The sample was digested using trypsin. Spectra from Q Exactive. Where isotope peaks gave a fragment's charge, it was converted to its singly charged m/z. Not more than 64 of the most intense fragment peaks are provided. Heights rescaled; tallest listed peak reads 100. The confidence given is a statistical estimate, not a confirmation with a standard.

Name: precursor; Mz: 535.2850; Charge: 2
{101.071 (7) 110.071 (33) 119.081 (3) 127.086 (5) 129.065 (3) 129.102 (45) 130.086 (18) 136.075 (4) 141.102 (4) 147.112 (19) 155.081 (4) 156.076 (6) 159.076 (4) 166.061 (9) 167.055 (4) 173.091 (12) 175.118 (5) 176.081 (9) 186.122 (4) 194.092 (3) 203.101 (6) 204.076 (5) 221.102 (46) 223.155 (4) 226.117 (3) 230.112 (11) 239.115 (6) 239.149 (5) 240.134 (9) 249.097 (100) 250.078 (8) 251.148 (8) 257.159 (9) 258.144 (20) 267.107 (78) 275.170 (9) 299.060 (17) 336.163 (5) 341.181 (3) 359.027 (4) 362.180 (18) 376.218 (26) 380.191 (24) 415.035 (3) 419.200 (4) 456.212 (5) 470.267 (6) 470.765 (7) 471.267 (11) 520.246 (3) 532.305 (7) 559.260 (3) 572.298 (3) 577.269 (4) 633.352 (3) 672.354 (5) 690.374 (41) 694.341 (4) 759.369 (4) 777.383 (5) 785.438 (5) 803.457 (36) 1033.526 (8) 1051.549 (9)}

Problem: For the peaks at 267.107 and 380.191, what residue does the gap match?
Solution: The spacing of 113.084 matches leucine or isoleucine (L/I), whose residue mass is 113.084.

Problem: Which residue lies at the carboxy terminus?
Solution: K, that is, lysine.

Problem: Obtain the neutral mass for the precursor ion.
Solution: Taking the proton mass 1.00728 off the m/z and then multiplying by 2 gives 1068.555 Da.

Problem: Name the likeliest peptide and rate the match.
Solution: EHLGTGVTQK
Reliability: very high

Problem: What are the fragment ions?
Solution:
101.07	imm(Q)
110.07	imm(H)
129.10	y1-H2O
130.09	y1-NH3
147.11	y1
159.08	int GT
223.16	int HL-CO
230.11	int TQ
239.12	a2
249.10	b2-H2O
251.15	int HL
257.16	y2-H2O
258.14	y2-NH3
267.11	b2
275.17	y2
362.18	b3-H2O
376.22	y3
380.19	b3
419.20	b4-H2O
470.77	y9²⁺
520.25	b5-H2O
532.31	y5
577.27	b6-H2O
633.35	y6
690.37	y7
777.38	b8-H2O
803.46	y8

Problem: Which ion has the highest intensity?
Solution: That's b2-H2O at m/z 249.097, in other words the first 2 residues (EH), charge 1+ after loss of water.

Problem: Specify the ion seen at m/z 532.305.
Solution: Identity of m/z 532.305: y5 - the last 5 residues (GVTQK), charge 1+.

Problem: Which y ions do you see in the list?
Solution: y1, y2, y3, y5, y6, y7, y8 and y9.

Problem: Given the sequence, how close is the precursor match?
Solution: Taking 535.2855 as the calculated m/z, the error equals -0.9 ppm.